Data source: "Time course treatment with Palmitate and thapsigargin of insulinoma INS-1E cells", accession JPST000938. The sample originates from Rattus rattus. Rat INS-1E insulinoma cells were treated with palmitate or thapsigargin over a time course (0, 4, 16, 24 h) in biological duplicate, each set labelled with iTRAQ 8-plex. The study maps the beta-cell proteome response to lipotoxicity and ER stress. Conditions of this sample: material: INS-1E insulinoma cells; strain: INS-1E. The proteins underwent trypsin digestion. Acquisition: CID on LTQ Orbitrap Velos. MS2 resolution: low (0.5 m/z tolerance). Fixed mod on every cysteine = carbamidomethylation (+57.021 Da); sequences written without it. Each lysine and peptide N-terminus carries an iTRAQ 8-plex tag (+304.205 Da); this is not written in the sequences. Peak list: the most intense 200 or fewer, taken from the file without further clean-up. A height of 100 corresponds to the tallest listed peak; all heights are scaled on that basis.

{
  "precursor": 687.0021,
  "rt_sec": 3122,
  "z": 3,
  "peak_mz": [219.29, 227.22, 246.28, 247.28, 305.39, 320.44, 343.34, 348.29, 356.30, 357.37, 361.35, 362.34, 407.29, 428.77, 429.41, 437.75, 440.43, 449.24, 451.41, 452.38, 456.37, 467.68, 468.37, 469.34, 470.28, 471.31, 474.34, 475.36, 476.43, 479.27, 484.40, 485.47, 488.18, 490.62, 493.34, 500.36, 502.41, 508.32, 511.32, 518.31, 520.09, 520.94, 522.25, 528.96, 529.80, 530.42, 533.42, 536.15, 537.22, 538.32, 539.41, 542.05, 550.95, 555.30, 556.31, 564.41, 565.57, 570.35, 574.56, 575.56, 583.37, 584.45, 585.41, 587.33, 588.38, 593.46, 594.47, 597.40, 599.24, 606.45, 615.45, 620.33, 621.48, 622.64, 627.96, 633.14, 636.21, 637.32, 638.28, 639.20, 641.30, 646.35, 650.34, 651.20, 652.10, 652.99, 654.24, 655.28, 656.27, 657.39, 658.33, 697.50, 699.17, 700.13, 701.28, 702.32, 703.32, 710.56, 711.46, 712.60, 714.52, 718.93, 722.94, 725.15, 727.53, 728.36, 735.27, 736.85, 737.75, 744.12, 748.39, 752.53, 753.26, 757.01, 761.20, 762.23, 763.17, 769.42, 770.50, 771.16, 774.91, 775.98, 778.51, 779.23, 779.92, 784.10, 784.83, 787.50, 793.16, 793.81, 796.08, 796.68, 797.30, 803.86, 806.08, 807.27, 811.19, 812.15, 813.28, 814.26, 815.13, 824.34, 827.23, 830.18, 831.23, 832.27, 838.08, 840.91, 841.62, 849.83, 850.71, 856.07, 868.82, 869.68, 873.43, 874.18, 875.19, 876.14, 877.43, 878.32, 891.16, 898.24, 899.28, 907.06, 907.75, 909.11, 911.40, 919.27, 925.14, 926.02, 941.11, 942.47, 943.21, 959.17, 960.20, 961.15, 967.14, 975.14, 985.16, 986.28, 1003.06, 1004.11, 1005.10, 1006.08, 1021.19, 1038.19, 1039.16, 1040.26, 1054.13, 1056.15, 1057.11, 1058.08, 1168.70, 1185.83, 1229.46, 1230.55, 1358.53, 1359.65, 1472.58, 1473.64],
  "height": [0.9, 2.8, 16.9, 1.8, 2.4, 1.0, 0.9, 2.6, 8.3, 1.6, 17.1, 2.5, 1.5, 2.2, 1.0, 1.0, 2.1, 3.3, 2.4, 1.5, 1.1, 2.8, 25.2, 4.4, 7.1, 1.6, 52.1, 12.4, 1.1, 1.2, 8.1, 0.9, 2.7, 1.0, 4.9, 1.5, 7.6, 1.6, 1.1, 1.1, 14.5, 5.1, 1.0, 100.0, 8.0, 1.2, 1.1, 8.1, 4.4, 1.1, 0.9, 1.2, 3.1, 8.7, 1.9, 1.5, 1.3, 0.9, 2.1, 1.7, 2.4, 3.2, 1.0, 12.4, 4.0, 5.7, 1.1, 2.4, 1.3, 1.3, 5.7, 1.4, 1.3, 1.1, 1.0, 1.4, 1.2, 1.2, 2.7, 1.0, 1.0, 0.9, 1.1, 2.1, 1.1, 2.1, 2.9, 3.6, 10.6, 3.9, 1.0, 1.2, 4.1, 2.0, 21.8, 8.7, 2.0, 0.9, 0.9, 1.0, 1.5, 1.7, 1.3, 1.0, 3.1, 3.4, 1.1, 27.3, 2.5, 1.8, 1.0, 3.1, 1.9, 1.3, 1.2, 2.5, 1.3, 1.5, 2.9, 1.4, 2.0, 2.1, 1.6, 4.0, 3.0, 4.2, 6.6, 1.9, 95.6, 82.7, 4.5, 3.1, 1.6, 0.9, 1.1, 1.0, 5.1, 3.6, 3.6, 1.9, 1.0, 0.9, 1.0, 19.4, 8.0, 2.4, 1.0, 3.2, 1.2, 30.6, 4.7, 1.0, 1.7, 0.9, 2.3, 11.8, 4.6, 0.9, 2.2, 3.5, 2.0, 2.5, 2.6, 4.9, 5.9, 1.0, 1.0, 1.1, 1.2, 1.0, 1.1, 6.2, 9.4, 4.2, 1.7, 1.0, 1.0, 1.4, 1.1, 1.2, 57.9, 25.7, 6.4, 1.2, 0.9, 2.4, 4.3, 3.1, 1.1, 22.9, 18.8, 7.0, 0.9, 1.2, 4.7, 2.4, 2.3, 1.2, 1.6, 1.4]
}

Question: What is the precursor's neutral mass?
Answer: 2057.984 Da, obtained as 3 × (m/z − 1.00728).

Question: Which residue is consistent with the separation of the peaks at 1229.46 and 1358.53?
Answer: The match is glutamate (E): gap 129.07, residue mass 129.04.

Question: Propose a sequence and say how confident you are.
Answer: YSTW(+31.99)EPEENILDAR - 0.90

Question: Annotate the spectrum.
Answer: {"528.96": "y9(2+)", "793.16": "b10(2+)", "474.34": "y4", "849.83": "b11(2+)", "736.85": "b9(2+)", "468.37": "b1", "701.28": "y6", "830.18": "y7", "361.35": "y3", "246.28": "y2", "520.09": "y9-18(2+) or y9-17(2+)", "475.36": "y4 iso1", "587.33": "y5", "874.18": "b4", "656.27": "b3", "943.21": "b13(2+)", "555.30": "b2", "831.23": "y7 iso1", "593.46": "y10(2+)", "1229.46": "b7", "875.19": "b4 iso1", "469.34": "b1 iso1", "588.38": "y5 iso1", "657.39": "b3 iso1", "638.28": "b3-18", "362.34": "y3 iso1", "1230.55": "b7 iso1", "1358.53": "b8", "556.31": "b2 iso1", "1359.65": "b8 iso1", "639.20": "b3-18 iso1"}

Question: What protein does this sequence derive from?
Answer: Chromobox 8 (Cbx8, A6HL67, Rattus norvegicus), residues 39 to 52.

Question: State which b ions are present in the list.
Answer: b1, b2, b3, b4, b7, b8, b9, b10, b11 and b13.

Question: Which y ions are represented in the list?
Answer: y2, y3, y4, y5, y6, y7, y9 and y10.